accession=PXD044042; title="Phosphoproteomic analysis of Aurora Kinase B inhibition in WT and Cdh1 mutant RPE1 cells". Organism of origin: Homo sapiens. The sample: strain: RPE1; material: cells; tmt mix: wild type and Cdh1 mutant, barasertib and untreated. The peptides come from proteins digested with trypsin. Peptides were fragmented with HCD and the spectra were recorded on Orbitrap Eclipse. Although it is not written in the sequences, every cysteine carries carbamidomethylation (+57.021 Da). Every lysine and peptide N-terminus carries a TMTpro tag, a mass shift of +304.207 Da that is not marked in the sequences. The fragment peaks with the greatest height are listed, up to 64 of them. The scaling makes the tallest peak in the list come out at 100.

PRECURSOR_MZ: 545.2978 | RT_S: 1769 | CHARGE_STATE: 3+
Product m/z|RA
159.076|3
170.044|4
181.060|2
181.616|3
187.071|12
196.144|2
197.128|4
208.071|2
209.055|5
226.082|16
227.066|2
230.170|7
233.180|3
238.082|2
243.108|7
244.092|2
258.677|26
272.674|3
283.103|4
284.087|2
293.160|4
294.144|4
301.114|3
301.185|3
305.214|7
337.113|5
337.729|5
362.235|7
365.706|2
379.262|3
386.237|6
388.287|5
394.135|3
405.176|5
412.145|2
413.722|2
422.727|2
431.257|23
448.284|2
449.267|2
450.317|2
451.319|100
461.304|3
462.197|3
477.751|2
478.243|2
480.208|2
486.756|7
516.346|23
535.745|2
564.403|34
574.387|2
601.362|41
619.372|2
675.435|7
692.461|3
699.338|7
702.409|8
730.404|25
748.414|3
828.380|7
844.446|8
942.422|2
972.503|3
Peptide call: GS(+79.97)IGENQIK, probability 99%
PTMs: phosphorylation on S2
Formula: C55[13C]14H119N14[15N]4O24P
Calculated mass: 1632.8733 Da
Mass error: -1.1 ppm
Share of listed intensity explained: 64%
Bond coverage: 6 of 8
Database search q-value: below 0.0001
From protein: Isoform 4 of Caldesmon (CALD1, Q05682-4)
Taxon: Homo sapiens
Peaks accounted for: 159.076 GE-CO internal; 187.071 GE internal; 226.082 EN-H2O internal; 243.108 NQ internal; 244.092 EN internal; 283.103 GEN-H2O internal; 301.114 GEN internal; 305.214 cleaved tag; 362.235 b1; 431.257 b2-H3PO4; 451.319 y1; 564.403 y2; 601.362 b4-H3PO4; 675.435 y3-NH3; 692.461 y3; 699.338 b4; 730.404 b5-H3PO4; 828.380 b5; 844.446 b6-H3PO4; 942.422 b6; 972.503 b7-H3PO4